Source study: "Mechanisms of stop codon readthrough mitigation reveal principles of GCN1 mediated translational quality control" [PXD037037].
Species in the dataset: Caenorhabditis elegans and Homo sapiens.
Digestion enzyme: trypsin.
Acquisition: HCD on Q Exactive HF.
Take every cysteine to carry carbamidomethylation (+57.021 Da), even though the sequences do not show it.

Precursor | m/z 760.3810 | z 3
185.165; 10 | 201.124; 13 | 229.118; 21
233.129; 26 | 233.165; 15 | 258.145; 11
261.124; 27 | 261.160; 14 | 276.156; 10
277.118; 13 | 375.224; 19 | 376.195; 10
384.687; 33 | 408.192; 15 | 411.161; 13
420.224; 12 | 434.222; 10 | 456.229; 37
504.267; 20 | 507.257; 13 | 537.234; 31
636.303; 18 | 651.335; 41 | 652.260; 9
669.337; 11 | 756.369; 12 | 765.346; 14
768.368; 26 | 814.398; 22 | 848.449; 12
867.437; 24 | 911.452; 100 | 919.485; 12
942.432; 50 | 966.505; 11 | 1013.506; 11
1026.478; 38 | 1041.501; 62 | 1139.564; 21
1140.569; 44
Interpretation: SSPLFHSADVVIDPYFEVEK, 0.99
Error: +2.4 ppm; Bonds covered: 12 of 19; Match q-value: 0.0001; From protein: Phosphoglucomutase-2 (pgm-2, O45934); Organism: Caenorhabditis elegans; Observed mass: 2278.121 Da; Order taken from the database: S1-H6, A8-D9, E19-K20
Explained peaks:
185.165; 10 <?> | 201.124; 13 <int ID-CO> | 229.118; 21 <int ID>
233.129; 26 <int PY-CO> | 233.165; 15 <int LF-CO> | 258.145; 11 <y2-H2O>
261.124; 27 <int PY> | 261.160; 14 <int LF> | 276.156; 10 <y2>
277.118; 13 <int FE> | 375.224; 19 <y3> | 376.195; 10 <?>
384.687; 33 <?> | 408.192; 15 <int PYF> | 411.161; 13 <int HSAD>
420.224; 12 <?> | 434.222; 10 <?> | 456.229; 37 <y7 2+>
504.267; 20 <y4> | 507.257; 13 <?> | 537.234; 31 <int PYFE>
636.303; 18 <int PYFEV> | 651.335; 41 <y5> | 652.260; 9 <?>
669.337; 11 <b6> | 756.369; 12 <b7> | 765.346; 14 <int PYFEVE>
768.368; 26 <?> | 814.398; 22 <y6> | 848.449; 12 <?>
867.437; 24 <?> | 911.452; 100 <y7> | 919.485; 12 <?>
942.432; 50 <b9> | 966.505; 11 <?> | 1013.506; 11 <a10>
1026.478; 38 <y8> | 1041.501; 62 <b10> | 1139.564; 21 <y9>
1140.569; 44 <b11>